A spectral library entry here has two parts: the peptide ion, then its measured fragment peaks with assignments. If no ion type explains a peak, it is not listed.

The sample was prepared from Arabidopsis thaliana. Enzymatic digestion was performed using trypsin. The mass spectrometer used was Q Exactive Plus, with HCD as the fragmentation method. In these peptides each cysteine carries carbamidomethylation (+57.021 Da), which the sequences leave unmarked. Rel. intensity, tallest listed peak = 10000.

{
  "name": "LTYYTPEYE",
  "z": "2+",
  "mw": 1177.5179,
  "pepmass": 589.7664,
  "x": [102.06, 130.05, 136.08, 148.06, 171.11, 187.14, 197.13, 199.11, 215.14, 227.10, 237.12, 247.11, 265.12, 293.11, 299.14, 311.12, 327.13, 328.15, 360.19, 378.20, 390.17, 410.17, 428.18, 537.22],
  "i": [994, 1304, 10000, 2693, 232, 676, 697, 1384, 690, 2465, 688, 539, 1324, 356, 687, 1732, 385, 465, 931, 214, 635, 367, 449, 420],
  "ion": ["E immonium", "y1-H2O", "Y immonium", "y1", "internal-TP-CO", "a2", "b2-H2O", "internal-TP", "b2", "internal-PE", "internal-TY-CO", "internal-TY-H2O", "internal-TY", "y2-H2O", "internal-YY-CO", "y2", "internal-YY", "internal-TPE", "b3-H2O", "b3", "internal-PEY", "internal-TYY-H2O", "internal-TYY", "y4"]
}
Confidence: 99%

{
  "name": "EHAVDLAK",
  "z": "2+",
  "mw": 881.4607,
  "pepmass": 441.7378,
  "x": [102.06, 110.07, 129.10, 130.09, 147.11, 171.11, 201.12, 209.10, 218.15, 249.10, 267.11, 286.14, 320.13, 331.23, 338.15, 377.22, 399.22, 423.20, 433.22, 446.26, 534.23, 552.24, 616.37],
  "i": [2275, 8008, 10000, 6104, 5864, 1044, 1130, 1522, 2581, 6138, 3450, 2671, 2369, 1793, 1606, 1038, 728, 755, 787, 1216, 3289, 996, 2546],
  "ion": ["a1", "H immonium", "y1-H2O", "y1-NH3", "y1", "internal-AV", "y2-NH3", "internal-HA", "y2", "b2-H2O", "b2", "internal-AVD", "b3-H2O", "y3", "b3", "y7++", "internal-AVDL", "internal-HAVD", "precursor-NH3++", "y4", "b5-H2O", "b5", "y6"]
}
Confidence: 99%